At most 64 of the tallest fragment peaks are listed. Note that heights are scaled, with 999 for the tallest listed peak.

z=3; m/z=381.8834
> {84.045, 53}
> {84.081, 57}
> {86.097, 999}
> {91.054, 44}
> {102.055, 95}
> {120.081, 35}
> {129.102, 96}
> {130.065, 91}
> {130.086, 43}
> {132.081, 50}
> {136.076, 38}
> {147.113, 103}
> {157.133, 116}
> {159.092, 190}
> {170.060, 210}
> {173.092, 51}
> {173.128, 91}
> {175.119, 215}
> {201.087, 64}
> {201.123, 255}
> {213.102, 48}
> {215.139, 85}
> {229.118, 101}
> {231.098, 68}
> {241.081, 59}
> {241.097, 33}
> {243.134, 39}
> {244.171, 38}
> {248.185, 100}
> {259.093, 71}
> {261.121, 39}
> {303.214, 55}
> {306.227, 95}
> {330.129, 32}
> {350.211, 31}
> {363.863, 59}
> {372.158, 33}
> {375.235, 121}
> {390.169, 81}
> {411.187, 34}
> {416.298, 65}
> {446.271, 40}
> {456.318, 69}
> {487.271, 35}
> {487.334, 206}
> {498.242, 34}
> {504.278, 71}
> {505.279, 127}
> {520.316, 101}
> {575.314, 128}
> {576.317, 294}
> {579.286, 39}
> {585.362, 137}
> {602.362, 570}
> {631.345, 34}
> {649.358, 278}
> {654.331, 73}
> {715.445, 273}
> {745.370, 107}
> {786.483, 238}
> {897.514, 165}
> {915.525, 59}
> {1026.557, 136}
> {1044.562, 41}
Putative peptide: VEEAIDALKR (99%)
PTMs: none | Elemental formula: C49H86N14O17 | Precursor mass error: -1.0 ppm | Cleavages seen: 9 of 9 | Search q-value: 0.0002 | Protein's organism: Candidatus Nitrosocaldus
Interpreted peaks:
175.12  y1
303.21  y2
416.30  y3
487.33  y4
244.17  y4 2+
602.36  y5
715.45  y6
786.48  y7
915.53  y8
1044.56  y9
229.12  b2
897.51  y8-H2O
1026.56  y9-H2O
411.19  b4-H2O
201.12  a2
173.09  int(EA-CO)
201.09  int(EA)
231.10  int(EE-CO)
241.08  int(EE-H2O)
259.09  int(EE)
330.13  int(EEA)
84.05  immonium E-H2O
84.08  immonium K-NH3
86.10  immonium L/I
102.06  immonium E

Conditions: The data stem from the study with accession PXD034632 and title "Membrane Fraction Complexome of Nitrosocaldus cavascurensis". The sample derives from Candidatus Nitrosocaldus cavascurensis. Conditions of this sample: material: cell membrane fraction; medium: freshwater medium with 1 mM ammonium chloride and 1 mM pyruvate; setting: bioreactor batch culture at 68 °C, pH 7.0; extract: n-dodecyl-beta-D-maltoside solubilized membrane proteins, blue-native PAGE gel bands. Digestion of the proteins employed trypsin. The mass spectrometer was Q Exactive HF. Note that fragments of known charge are reported as if singly charged.